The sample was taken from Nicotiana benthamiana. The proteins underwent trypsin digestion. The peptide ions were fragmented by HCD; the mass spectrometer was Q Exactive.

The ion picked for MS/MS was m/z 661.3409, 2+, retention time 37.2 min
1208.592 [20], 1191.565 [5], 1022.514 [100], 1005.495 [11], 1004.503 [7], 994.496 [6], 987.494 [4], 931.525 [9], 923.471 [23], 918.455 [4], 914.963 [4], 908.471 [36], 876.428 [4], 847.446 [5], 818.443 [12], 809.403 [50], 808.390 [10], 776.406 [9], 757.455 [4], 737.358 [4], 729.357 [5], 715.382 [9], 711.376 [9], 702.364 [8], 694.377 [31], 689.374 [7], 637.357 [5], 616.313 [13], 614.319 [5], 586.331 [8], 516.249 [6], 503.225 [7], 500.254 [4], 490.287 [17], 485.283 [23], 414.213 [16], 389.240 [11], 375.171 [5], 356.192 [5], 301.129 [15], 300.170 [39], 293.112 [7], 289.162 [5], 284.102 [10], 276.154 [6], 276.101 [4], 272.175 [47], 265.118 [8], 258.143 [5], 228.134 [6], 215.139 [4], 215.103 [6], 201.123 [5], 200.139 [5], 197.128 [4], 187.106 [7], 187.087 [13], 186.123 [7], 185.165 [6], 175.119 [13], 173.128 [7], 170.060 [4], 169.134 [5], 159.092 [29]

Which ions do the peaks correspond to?
| m/z | ion |
|---|---|
| 159.09 | W immonium |
| 187.11 | internal VD-CO |
| 197.13 | internal TL-H2O |
| 215.10 | internal VD |
| 215.14 | internal TL |
| 258.14 | y2-H2O |
| 272.18 | a2 |
| 276.15 | y2 |
| 300.17 | b2 |
| 301.13 | internal WN |
| 389.24 | y3 |
| 414.21 | b3 |
| 490.29 | y4 |
| 637.36 | y5 |
| 694.38 | y6 |
| 809.40 | y7 |
| 908.47 | y8 |
| 1004.50 | y9-H2O |
| 1005.50 | y9-NH3 |
| 1022.51 | y9 |
| 1191.57 | y10-NH3 |
| 1208.59 | y10 |

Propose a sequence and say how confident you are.
IWNVDGFTLEK
Confidence: 0.99

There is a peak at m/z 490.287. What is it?
Ion y4 is the peak at m/z 490.287: the last 4 residues (TLEK), charge 1+.

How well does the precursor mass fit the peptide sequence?
Theoretical m/z 661.3430; mass error -3.1 ppm.

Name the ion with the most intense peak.
At m/z 1022.514: y9, corresponding to the last 9 residues (NVDGFTLEK), charge 1+.

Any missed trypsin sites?
No missed sites.